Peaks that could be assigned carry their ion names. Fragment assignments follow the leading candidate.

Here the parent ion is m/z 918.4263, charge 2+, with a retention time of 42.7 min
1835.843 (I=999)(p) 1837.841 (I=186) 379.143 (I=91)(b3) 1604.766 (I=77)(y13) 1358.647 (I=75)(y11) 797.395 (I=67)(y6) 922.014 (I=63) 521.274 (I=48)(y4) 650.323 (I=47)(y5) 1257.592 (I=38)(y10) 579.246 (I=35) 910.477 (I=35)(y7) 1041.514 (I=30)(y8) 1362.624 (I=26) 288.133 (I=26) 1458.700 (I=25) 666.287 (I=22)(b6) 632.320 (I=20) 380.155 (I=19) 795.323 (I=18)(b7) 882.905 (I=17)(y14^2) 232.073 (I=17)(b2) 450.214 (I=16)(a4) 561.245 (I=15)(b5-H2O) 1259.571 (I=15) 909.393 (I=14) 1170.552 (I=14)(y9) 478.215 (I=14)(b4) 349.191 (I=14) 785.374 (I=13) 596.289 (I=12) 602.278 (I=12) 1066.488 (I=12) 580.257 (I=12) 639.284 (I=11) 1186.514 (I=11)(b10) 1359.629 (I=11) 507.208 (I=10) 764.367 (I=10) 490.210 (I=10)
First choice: AC(cam)FVTSEMLFEMDKK
Est. probability: 0.99
Modified residues: carbamidomethylation on C2
Chemical formula: C80H126N18O25S3
Error: +4.2 ppm
Share of listed intensity explained: 75%
Organism: Flavobacterium johnsoniae
Measured neutral mass: 1834.838 Da

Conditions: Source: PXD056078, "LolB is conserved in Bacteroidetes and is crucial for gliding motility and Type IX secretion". Species: Flavobacterium johnsoniae. Digestion was done with trypsin. The instrument was timsTOF Pro.